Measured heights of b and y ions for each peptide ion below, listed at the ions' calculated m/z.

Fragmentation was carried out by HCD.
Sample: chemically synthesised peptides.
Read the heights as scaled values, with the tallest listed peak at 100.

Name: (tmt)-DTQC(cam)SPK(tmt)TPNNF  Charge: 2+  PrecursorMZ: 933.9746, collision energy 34
166.086 1 y1
280.129 6 y2
345.197 81 b1
394.172 4 y3
446.245 29 b2
491.225 34 y4
574.303 37 b3
592.273 11 y5
638.342 78 b7++
688.866 100 b8++
734.334 37 b4
737.392 3 b9++
794.414 40 b10++
821.366 50 b5
851.435 47 b11++
918.419 1 b6
949.530 4 y6
1046.583 40 y7
1133.615 13 y8
1275.677 12 b7
1293.646 9 y9
1376.724 11 b8
1421.704 3 y10
1522.752 5 y11

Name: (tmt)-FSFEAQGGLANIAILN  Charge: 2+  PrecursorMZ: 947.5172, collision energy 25
133.061 25 y1
246.145 100 y2
359.229 25 y3
377.239 17 b1
430.266 25 y4
740.382 25 b4
811.419 42 b5
939.477 67 b6
996.499 17 b7
1053.520 42 b8
1166.604 42 b9
1237.641 50 b10
1351.684 33 b11
1464.768 8 b12
1535.806 17 b13

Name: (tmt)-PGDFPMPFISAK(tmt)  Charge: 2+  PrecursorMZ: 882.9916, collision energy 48
327.223 1 b1
376.276 18 y1
384.244 11 b2
447.313 9 y2
499.271 100 b3
534.345 13 y3
646.340 15 b4
647.429 3 y4
743.393 6 b5
794.497 1 y5
874.433 3 b6
891.550 4 y6

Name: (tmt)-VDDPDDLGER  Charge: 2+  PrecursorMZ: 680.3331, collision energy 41
175.119 55 y1
304.162 3 y2
329.239 17 b1
361.183 7 y3
444.266 39 b2
474.267 100 y4
559.292 93 b3
589.294 43 y5
656.345 2 b4
704.321 2 y6
771.372 15 b5
801.374 94 y7
886.399 35 b6
916.401 6 y8
999.483 2 b7
1031.428 2 y9
1056.505 3 b8

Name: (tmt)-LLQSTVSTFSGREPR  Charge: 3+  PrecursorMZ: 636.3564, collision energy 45
175.119 57 y1
272.172 100 y2
343.254 54 b1
401.214 3 y3
456.338 50 b2
475.246 1 y8++
557.315 2 y4
584.397 38 b3
662.336 2 y12++
671.429 23 b4
701.369 2 y6
726.365 2 y13++
753.927 3 b12++
772.477 19 b5
782.908 2 y14++
848.437 2 y7
871.545 4 b6
958.577 2 b7
1036.517 5 y9

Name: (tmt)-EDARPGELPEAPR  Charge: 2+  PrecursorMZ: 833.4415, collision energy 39
175.119 23 y1
272.172 19 y2
343.209 50 y3
359.213 10 b1
472.251 1 y4
474.240 38 b2
483.256 6 y9++
492.751 7 b7++
545.277 7 b3
549.293 4 b8++
561.307 4 y10++
569.304 15 y5
596.825 100 y11++
597.819 4 b9++
654.339 13 y12++
662.341 26 b10++
682.388 22 y6
697.859 9 b11++
701.378 12 b4
746.386 5 b12++
811.431 3 y7
868.452 4 y8
965.505 41 y9
984.495 11 b7
1097.579 3 b8
1192.643 2 y11
1307.670 1 y12
1323.674 9 b10
1394.711 2 b11
1491.764 3 b12

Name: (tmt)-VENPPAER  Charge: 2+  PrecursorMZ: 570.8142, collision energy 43
175.119 66 y1
329.239 25 b1
375.199 4 y3
458.281 40 b2
472.251 11 y4
569.304 45 y5
572.324 100 b3
669.377 11 b4
683.347 24 y6
812.390 19 y7
837.467 4 b6

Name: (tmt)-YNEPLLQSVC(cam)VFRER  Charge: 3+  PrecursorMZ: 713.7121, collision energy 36
175.119 43 y1
304.162 10 y2
353.703 3 y5++
393.234 13 b1
433.719 5 y6++
460.263 3 y3
483.253 5 y7++
507.276 16 b2
526.769 7 y8++
590.798 8 y9++
607.331 5 y4
636.319 100 b3
647.340 8 y10++
703.882 2 y11++
706.399 5 y5
733.372 11 b4
752.409 56 y12++
816.930 7 y13++
846.456 84 b5
866.430 15 y6
873.951 20 y14++
918.487 8 b13++
959.540 38 b6
965.499 5 y7
983.009 30 b14++
1052.531 11 y8
1087.599 7 b7
1174.631 5 b8
1180.589 8 y9
1273.699 3 b9
1293.673 3 y10
1503.810 2 y12

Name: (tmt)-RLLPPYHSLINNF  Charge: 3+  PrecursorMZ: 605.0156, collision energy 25
166.086 17 y1
280.129 26 y2
306.723 3 b3++
394.172 15 y3
485.308 4 b6++
507.256 3 y4
553.837 23 b7++
597.353 30 b8++
612.439 5 b3
620.340 1 y5
653.895 66 b9++
710.437 87 b10++
767.459 100 b11++
824.480 49 b12++
844.431 1 y7
969.608 3 b6

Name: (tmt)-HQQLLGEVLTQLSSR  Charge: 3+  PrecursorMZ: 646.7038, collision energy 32
175.119 3 y1
248.147 3 b2++
262.151 4 y2
312.177 100 b3++
349.183 12 y3
367.229 9 b1
368.719 90 b4++
402.732 1 y7++
425.261 21 b5++
453.772 27 b6++
462.267 15 y4
495.288 11 b2
518.293 77 b7++
567.827 20 b8++
590.326 18 y5
623.346 21 b3
674.893 2 b10++
691.373 56 y6
736.430 22 b4
786.441 3 y14++
804.457 53 y7
849.514 11 b5
903.526 20 y8
906.536 5 b6
1032.568 8 y9
1035.578 14 b7
1089.590 49 y10
1134.647 6 b8
1202.674 14 y11
1247.731 2 b9
1315.758 2 y12